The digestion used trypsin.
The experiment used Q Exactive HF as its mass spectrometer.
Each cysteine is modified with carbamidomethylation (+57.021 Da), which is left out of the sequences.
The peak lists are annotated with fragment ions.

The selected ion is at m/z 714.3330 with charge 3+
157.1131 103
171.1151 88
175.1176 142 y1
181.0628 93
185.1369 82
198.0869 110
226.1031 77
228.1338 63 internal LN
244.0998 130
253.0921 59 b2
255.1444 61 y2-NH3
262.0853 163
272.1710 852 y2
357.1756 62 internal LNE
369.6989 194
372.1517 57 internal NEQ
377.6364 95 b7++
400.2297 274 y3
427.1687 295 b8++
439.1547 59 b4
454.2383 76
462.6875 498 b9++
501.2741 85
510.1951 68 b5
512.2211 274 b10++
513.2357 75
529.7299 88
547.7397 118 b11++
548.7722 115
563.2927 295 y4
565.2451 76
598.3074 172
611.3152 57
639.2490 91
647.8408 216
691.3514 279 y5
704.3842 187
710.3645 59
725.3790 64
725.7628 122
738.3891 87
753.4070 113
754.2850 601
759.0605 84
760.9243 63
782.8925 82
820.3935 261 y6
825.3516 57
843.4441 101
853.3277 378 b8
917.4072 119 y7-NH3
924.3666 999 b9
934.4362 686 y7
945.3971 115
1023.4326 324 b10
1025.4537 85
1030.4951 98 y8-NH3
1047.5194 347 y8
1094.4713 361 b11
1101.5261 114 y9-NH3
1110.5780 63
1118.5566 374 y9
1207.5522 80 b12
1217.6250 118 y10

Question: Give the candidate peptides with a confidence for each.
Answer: HDGEAEDVAVALNEQYQPR [99%]

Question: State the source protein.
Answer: Glycine--tRNA ligase beta subunit (glyS, P67031), residues 419 to 437.

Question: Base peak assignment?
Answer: For m/z 924.3666, the assignment is b9: the first 9 residues (HDGEAEDVA), charge 1+.